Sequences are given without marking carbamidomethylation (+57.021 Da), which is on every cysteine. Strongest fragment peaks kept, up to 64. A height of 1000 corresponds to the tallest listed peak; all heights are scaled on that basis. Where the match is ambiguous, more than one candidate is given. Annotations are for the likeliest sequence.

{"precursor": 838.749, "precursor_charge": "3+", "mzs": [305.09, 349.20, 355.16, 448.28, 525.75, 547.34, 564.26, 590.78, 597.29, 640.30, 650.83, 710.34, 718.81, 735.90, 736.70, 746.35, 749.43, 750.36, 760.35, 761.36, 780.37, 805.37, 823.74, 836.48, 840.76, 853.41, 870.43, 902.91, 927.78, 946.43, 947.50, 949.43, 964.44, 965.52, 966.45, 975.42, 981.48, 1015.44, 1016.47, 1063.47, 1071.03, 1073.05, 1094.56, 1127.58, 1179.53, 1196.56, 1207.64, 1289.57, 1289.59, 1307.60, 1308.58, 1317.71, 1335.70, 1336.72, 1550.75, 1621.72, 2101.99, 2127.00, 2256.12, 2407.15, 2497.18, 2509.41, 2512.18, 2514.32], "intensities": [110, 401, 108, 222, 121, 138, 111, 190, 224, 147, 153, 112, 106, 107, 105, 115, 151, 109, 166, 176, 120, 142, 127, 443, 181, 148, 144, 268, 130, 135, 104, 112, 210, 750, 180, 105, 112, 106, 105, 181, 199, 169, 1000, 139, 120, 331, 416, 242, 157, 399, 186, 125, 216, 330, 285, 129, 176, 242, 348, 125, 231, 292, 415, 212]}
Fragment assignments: y(3) 349.20 | y(4) 448.28 | y(5) 547.34 | y(7) 749.43 | y(8) 836.48 | y(9) 965.52 | y(10) 1094.56 | y(11) 1207.64 | y(12) 1335.70 | y(19) 2256.12 | b(7) 964.44 | b(9) 1179.53 | b(10) 1307.60 | y(9)-H2O 947.50 | y(12)-H2O 1317.71 | b(5)-H2O 597.29 | b(6)-H2O 760.35 | b(7)-H2O 946.43 | b(10)-H2O 1289.57 | y(12) M+1 1336.72
Peptide: EELDKYWSQQIEESTTVVTTK
Match confidence: 0.99
Not ruled out: none in contention
Calculated mass: 2513.2173 Da; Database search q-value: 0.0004

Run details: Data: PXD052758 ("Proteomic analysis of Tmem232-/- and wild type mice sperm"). This one is from Mus musculus. Sample conditions: material: sperm from caudal epididymis; time: 8 weeks old; multiplexed genotypes: Tmem232 knockout and wild type. Digested with trypsin. The peptides were measured on timsTOF Pro. Processing: isotope clusters collapsed and converted to charge 1; other peaks left as measured.